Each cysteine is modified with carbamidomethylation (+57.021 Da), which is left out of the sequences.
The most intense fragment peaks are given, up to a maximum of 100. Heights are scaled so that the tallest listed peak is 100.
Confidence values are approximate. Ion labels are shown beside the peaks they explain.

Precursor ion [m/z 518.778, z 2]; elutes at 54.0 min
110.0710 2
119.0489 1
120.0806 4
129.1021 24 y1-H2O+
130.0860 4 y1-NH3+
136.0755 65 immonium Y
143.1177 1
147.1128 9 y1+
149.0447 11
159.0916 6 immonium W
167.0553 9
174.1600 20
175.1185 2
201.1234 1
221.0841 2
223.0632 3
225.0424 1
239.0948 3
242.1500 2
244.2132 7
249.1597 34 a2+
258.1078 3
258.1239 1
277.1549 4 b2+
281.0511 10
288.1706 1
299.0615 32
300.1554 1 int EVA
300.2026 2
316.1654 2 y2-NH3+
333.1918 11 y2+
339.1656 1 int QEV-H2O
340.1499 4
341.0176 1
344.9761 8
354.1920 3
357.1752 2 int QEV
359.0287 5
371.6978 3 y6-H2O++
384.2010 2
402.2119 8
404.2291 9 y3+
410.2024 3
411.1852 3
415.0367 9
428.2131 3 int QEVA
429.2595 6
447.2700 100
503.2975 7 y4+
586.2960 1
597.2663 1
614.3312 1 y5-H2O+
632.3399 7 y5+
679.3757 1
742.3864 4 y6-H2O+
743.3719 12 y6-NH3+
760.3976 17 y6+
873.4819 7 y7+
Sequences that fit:
#1 YLQEVAWK (confidence 99%)
Formula: C50H73N11O13
Calculated monoisotopic mass: 1035.5389 Da
Bond coverage: 7 of 7
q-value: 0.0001
Organism: Entamoeba histolytica

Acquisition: Sample source (organism): Entamoeba histolytica HM-1:IMSS. Sample details: strain: HM-1:IMSS; material: trophozoites; genotype: HA-EhRacM overexpression; treatment: DSP crosslinking; medium: BIS medium; extract: anti-HA co-immunoprecipitation eluate. Protease used: trypsin. Measured on Orbitrap Fusion Lumos.